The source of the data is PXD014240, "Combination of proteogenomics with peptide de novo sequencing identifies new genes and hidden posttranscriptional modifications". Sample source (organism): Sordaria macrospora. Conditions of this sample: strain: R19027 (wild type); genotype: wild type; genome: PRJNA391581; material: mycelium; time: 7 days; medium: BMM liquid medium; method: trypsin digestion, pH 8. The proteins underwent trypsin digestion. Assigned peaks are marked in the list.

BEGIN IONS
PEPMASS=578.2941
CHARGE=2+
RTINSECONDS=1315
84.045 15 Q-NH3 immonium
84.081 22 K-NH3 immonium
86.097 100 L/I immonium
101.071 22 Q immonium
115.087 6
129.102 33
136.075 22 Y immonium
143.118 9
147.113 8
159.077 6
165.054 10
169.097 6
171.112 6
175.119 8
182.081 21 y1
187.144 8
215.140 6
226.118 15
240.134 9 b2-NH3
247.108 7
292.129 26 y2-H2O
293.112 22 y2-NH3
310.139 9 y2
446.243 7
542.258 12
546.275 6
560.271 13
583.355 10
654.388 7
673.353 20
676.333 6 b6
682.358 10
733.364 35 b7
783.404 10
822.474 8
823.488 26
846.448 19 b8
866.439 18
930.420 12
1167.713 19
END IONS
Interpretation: KQYAGQGLQY - fairly confident
Mods: none
Molecular formula: C52H78N14O16
Error: +1.4 ppm
Share of listed intensity explained: 52%
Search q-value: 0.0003
Protein: MGS-like domain-containing protein (SMACR_05730, A0A8S8ZBR0)
Protein positions: 193-202
Organism: Sordaria macrospora
Observed mass: 1154.574 Da
Order taken from the database: K1-Q6